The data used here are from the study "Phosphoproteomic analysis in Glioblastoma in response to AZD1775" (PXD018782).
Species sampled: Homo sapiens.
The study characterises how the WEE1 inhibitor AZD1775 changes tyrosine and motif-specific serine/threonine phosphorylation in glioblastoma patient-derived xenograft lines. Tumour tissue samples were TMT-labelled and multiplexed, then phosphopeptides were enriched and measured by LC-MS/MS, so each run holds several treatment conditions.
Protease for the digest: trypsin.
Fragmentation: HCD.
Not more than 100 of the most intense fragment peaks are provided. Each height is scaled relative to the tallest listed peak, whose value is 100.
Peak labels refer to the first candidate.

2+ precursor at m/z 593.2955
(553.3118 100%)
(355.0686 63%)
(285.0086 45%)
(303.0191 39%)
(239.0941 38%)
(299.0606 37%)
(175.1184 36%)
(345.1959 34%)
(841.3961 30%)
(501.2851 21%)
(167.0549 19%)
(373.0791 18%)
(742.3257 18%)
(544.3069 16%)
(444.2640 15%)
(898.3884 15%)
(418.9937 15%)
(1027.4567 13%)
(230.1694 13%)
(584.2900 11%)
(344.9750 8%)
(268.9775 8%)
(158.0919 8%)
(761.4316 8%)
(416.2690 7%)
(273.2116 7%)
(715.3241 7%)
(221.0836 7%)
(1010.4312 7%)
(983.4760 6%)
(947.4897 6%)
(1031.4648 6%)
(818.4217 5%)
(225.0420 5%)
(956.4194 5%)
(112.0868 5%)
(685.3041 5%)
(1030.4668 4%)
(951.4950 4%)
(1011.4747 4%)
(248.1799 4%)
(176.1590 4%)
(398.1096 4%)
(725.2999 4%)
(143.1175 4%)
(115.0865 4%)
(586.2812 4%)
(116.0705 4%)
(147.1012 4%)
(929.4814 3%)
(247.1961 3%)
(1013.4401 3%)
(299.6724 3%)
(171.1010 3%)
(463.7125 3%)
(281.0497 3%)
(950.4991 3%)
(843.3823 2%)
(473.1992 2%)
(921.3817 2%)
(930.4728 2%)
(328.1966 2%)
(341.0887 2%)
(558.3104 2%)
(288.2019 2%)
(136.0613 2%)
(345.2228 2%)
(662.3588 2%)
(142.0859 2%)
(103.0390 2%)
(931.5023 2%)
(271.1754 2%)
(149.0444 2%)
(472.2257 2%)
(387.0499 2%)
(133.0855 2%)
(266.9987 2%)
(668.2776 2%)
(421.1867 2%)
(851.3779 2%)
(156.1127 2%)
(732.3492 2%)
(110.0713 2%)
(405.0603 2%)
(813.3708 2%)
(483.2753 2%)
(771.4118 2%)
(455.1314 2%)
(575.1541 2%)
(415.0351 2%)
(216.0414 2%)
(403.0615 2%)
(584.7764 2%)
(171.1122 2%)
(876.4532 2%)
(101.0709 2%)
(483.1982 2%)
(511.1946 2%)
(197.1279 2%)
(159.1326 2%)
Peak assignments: 112.0868 [imm R-NH3], 158.0919 [y1-NH3], 175.1184 [y1], 216.0414 [imm Y(ph)], 230.1694 [whole tag], 271.1754 [y2-NH3], 288.2019 [y2], 328.1966 [y3-NH3], 345.1959 [b1], 345.2228 [y3], 398.1096 [internal GPY[Phospho]], 416.2690 [a2], 444.2640 [b2], 455.1314 [internal GPY[Phospho]G], 483.2753 [b3-H2O], 501.2851 [b3], 511.1946 [internal PY[Phospho]GI], 544.3069 [prec-H3PO4++], 584.2900 [prec-H2O++], 584.7764 [prec-NH3++], 668.2776 [y5-NH3], 685.3041 [y5], 725.2999 [y6-NH3], 742.3257 [y6], 841.3961 [y7], 898.3884 [b6], 983.4760 [a7], 1011.4747 [b7]
Peptide: [TMT6plex]-DVGPY[Phospho]GIR
Conf.: 99%
Other candidates: nothing close
Formula: C47[13C]4H82N12[15N]O17P; Precursor error: -2.5 ppm; Explained intensity: 31%; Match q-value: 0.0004; Species: Homo sapiens; Observed mass: 1184.576 Da